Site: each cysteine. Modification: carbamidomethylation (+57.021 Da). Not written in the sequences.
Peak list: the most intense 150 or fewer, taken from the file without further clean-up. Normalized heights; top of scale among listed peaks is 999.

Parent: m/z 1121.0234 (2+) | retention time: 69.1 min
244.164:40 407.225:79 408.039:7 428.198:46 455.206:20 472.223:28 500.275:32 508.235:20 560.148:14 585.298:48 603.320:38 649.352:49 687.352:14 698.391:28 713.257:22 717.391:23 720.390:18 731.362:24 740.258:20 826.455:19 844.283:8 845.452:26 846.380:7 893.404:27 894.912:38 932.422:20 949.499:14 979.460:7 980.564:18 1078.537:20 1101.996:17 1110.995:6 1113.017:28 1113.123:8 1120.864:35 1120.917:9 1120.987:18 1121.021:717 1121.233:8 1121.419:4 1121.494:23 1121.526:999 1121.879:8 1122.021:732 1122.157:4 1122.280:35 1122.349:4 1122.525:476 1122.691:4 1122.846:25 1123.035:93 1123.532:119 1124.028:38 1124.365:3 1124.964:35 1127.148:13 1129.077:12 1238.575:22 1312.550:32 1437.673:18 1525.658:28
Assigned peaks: 1121.021 parent^2; 407.225 y(3); 649.352 y(5); 585.298 b(6)-H2O; 244.164 y(2); 698.391 b(7)-H2O; 1525.658 y(12); 893.404 y(14)^2; 720.390 y(6)
Matches: {"LGDGLFLQCCEEVAELYPK": "fairly high, 90%"}
Molecular formula: C99H153N23O32S2
Error: -7.6 ppm
Cleavages seen: 6 of 18
Neutral mass: 2240.032 Da

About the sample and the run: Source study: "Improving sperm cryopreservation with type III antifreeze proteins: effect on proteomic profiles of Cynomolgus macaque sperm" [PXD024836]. Experimental condition: organism: Macaca fascicularis; material: sperm. The protein sample was treated with trypsin for digestion. Mass spectrometer: timsTOF Pro.